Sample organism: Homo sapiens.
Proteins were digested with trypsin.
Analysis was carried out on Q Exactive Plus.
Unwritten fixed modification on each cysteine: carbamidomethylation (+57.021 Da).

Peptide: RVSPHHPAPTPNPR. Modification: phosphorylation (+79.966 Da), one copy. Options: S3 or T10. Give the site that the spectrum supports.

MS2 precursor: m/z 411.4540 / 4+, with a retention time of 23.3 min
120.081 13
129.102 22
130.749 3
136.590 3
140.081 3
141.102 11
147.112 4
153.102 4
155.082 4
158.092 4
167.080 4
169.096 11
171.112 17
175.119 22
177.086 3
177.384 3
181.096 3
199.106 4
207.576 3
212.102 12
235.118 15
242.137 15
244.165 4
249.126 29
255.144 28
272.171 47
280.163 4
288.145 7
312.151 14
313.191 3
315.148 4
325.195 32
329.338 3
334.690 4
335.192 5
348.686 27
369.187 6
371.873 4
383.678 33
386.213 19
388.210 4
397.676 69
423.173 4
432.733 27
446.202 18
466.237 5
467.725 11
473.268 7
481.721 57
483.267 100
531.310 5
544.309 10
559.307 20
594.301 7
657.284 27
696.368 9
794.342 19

Take b6++ at 397.676, b8++ at 481.721 and b5+ at 657.284: this evidence fits S3 and not T10. The modification resides on S3; written in full, RVS[+79.9663]PHHPAPTPNPR.

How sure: 99%
Peak annotations: 483.267 [y4+], 397.676 [b6++], 481.721 [b8++], 272.171 [y2+], 325.195 [b3-H3PO4+], 255.144 [y2-NH3+], 348.686 [b6-H3PO4++], 657.284 [b5+], 432.733 [b8-H3PO4++], 175.119 [y1+], 559.307 [b5-H3PO4+], 794.342 [b6+], 386.213 [y3+], 446.202 [b7++], 171.112 [int. PT-CO], 235.118 [int. PH], 242.137 [y4++], 120.081 [b2-NH3++], 212.102 [int. PN], 141.102 [int. PA-CO], 169.096 [int. PA], 696.368 [b6-H3PO4+], 369.187 [y3-NH3+], 466.237 [y4-NH3+], 199.106 [int. PT], 158.092 [y1-NH3+], 423.173 [b3+], 181.096 [int. PT-H2O], 136.590 [y2++]